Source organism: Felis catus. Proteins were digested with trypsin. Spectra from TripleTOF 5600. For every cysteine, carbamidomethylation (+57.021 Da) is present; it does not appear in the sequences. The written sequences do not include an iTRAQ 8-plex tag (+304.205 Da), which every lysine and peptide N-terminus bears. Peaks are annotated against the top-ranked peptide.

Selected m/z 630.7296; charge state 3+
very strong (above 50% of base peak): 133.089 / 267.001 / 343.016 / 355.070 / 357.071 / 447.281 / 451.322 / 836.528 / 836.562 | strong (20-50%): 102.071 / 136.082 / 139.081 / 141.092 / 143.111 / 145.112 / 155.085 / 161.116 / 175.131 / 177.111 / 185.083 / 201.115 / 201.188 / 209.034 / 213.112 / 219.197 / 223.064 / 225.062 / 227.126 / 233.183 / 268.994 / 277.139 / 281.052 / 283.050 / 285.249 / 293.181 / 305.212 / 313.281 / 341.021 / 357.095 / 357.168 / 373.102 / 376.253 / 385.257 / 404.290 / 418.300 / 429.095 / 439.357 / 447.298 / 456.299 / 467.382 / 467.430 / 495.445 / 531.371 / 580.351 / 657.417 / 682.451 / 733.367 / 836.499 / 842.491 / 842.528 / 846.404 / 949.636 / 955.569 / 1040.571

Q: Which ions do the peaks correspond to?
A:
- y3, 385.26
- y4, 456.30
- y6, 682.45
- y8, 836.53
- y9, 949.64
- b1, 376.25
- b2, 447.28
- b4, 657.42
- b6, 842.49
- intact tag, 305.21

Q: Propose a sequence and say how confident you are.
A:
#1 AAPLQGVLPGLLAPLR | 99%

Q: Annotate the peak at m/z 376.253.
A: The ion b1 gives the peak at m/z 376.253; it corresponds to the first residue (A), charge 1+.

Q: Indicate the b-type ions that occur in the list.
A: b1, b2, b4 and b6.

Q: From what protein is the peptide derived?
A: Collagen type VI alpha 3 chain (COL6A3, A0ABI7X184), residues 404 to 419.

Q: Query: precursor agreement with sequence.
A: The computed m/z is 630.7329; the error is therefore -5.3 ppm.